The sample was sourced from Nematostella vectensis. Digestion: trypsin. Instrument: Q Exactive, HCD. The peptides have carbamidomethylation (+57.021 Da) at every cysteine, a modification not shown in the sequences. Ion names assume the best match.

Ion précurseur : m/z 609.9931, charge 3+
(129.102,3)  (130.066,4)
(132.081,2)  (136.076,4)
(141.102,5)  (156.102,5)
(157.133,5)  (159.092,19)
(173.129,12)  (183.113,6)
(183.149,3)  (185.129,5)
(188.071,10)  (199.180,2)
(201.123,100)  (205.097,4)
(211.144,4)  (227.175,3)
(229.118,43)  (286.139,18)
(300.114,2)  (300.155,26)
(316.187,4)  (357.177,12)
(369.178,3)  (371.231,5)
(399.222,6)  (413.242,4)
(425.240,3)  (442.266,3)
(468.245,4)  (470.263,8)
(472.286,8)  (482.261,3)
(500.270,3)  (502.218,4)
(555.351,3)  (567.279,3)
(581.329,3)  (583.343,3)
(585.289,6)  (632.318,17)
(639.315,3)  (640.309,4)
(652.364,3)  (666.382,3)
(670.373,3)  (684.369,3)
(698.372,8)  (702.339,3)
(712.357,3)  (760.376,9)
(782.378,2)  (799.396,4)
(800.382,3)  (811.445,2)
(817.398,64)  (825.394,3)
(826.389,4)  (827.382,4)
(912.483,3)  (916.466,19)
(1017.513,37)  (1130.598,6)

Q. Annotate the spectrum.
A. 316.187 is y3 | 472.286 is y4 | 632.318 is y5 | 760.376 is y6 | 817.398 is y7 | 916.466 is y8 | 1017.513 is y9 | 1130.598 is y10 | 229.118 is b2 | 300.155 is b3 | 413.242 is b4 | 470.263 is b5 | 585.289 is b6 | 698.372 is b7 | 567.279 is b6-H2O | 201.123 is a2 | 442.266 is a5 | 670.373 is a7 | 157.133 is int. IA-CO | 183.149 is int. PL-CO | 185.129 is int. IA | 199.180 is int. LI-CO | 211.144 is int. PL | 227.175 is int. LI | 286.139 is int. LGD | 357.177 is int. ALGD | 371.231 is int. ITVG | 399.222 is int. LGDL | 502.218 is int. GQCR

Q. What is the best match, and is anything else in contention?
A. DIALGDLITVGQCRPLS
Posterior probability: 99%